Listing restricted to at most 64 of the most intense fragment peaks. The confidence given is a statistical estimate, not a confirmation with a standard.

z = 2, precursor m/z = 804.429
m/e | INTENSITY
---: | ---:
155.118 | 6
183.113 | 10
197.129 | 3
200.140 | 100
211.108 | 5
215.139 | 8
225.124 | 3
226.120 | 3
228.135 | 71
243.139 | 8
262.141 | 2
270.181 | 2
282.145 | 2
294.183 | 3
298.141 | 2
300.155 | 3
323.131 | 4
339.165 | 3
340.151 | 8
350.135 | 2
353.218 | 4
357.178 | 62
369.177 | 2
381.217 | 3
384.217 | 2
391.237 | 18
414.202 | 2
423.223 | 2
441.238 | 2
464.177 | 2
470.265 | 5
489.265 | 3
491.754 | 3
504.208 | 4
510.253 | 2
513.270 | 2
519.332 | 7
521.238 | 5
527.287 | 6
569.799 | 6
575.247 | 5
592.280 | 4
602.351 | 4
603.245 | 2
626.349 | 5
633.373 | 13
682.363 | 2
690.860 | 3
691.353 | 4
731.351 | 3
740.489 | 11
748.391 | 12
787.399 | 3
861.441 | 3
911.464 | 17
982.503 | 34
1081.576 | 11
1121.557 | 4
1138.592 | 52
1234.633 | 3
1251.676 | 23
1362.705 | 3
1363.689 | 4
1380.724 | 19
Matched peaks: a2 at 200.14; b2-NH3 at 211.11; b2 at 228.14; internal IGV at 270.18; internal EIG-H2O at 282.15; y2 at 294.18; internal EIG at 300.16; b3-H2O at 339.17; b3-NH3 at 340.15; internal AYD at 350.14; b3 at 357.18; y3 at 391.24; internal AYDN at 464.18; b4 at 470.27; y8^2+ at 491.75; b5-NH3 at 510.25; y4 at 519.33; internal YDNK at 521.24; b5 at 527.29; y10^2+ at 569.80; b6 at 626.35; y5 at 633.37; y12^2+ at 690.86; y7 at 911.46; y8 at 982.50; y9 at 1081.58; y10-NH3 at 1121.56; y10 at 1138.59; y11 at 1251.68; y12-H2O at 1362.71; y12-NH3 at 1363.69; y12 at 1380.72
Matches:
#1 NIEIGVAYDNKPFK (0.99)
Molecular formula: C74H114N18O22 | Intensity explained: 79% | Bond coverage: 10 of 13 | Order taken from the database: N1-I2, Y8-D9, F13-K14

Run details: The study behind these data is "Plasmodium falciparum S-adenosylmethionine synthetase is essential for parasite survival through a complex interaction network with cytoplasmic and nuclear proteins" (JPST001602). Experimental condition: organism: Plasmodium falciparum; strain: NF54; extract: streptavidin pull-down of biotinylated proteins; method: nanoLC-MS/MS Orbitrap Exploris 480 DDA positive mode. Digested with trypsin. The experiment used HCD for fragmentation.